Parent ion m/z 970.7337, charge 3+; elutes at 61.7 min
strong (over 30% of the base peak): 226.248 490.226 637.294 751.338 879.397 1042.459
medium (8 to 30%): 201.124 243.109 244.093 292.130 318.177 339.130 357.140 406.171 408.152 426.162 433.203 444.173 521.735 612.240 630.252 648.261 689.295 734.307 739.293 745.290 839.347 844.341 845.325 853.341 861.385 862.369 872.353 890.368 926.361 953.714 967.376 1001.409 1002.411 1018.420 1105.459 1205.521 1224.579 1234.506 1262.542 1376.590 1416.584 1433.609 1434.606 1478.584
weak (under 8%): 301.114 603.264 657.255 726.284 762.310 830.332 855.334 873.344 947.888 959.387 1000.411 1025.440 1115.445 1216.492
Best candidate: EGSTSWNQQSENEGNGYYQNFGN(deam)GNK
Assignment confidence: 98%
PTMs: deamidation on N23; Calculated mass: 2909.1761 Da; Precursor mass error: +1.1 ppm; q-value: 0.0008; Protein match: Probable ADP-ribosylation factor GTPase-activating protein AGD6 (AGD6, Q9M354); Protein's organism: Arabidopsis thaliana; Neutral mass: 2909.179 Da
Peak assignments: y9 = 1042.46; y5 = 490.23; y7 = 751.34; y6 = 637.29; y8 = 879.40; y11 = 1262.54; y8-NH3 = 862.37; y4 = 433.20; y3 = 318.18; y13 M+1 = 1434.61; y10 = 1205.52; b9 = 1018.42; y13 = 1433.61; b5-H2O = 444.17; b6-H2O = 630.25; y9^2+ = 521.74; y18-NH3^2+ = 1002.41; b9-NH3 = 1001.41; b4-H2O = 357.14; b8 = 890.37; y12 = 1376.59; internal YQ = 292.13; y13-NH3 = 1416.58; b8-H2O = 872.35; b7-NH3 = 745.29; internal EN = 244.09; b6 = 648.26; internal NQ = 243.11; y7-NH3 = 734.31; b10 = 1105.46; internal YQN = 406.17; b11 = 1234.51; y15-NH3^2+ = 830.33; y9-NH3 = 1025.44; internal NEG = 301.11; b8-NH3 = 873.34; y10^2+ = 603.26; b11-H2O = 1216.49; b7 = 762.31; b9-H2O = 1000.41

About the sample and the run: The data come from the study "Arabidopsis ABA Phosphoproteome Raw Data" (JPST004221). The sample material stems from Arabidopsis thaliana. Conditions of this sample: strain: Col-0; genotype: wild type; material: root; treatment: abscisic acid (ABA); dose: 50 µM; time: 0 min; extract: phosphopeptide enrichment (HAMMOC). The digest was prepared with trypsin. These are HCD spectra acquired on Q Exactive.